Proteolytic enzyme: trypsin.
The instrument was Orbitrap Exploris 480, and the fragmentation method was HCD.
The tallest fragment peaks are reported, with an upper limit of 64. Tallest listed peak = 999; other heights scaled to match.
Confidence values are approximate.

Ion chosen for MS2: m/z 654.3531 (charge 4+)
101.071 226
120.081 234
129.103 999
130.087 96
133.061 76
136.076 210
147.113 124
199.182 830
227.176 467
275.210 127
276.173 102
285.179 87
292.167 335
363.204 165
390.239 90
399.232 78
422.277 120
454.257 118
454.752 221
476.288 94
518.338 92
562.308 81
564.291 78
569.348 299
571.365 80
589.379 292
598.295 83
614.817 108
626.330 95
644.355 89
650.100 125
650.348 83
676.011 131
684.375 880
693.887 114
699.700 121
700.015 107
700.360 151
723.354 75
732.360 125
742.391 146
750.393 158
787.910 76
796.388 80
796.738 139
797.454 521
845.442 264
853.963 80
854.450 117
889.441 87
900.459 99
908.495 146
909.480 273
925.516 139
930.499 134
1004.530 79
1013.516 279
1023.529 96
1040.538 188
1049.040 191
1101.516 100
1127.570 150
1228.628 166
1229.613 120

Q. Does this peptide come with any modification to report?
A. No, none.

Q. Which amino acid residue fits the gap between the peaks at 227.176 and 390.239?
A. Taking the difference yields 163.063, in agreement with tyrosine (Y), residue mass 163.063.

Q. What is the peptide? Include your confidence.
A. LLYKAPEDGKTAVTSDQIDFFKK (confidence 0.99)

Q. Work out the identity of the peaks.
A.
147.113: y1
275.210: y2
422.277: y3
569.348: y4
285.179: y4^2+
684.375: y5
797.454: y6
399.232: y6^2+
925.516: y7
1040.538: y8
1127.570: y9
564.291: y9^2+
1228.628: y10
614.817: y10^2+
750.393: y13^2+
562.308: y15^3+
900.459: y16^2+
1013.516: y18^2+
676.011: y18^3+
1049.040: y19^2+
699.700: y19^3+
742.391: y20^3+
796.738: y21^3+
227.176: b2
390.239: b3
518.338: b4
589.379: b5
930.499: b8
644.355: b12^2+
693.887: b13^2+
845.442: b16^2+
909.480: b17^2+
1023.529: b19^2+
129.103: y1-H2O
130.087: y1-NH3
908.495: y7-NH3
454.257: y7-H2O^2+
454.752: y7-NH3^2+
571.365: b5-H2O
199.182: a2
650.100: precursor-NH3^4+
276.173: internal FK
292.167: internal YK
363.204: internal YKA
476.288: internal LYKA
101.071: immonium Q
120.081: immonium F
136.076: immonium Y
650.348: precursor-NH3^4+ 13C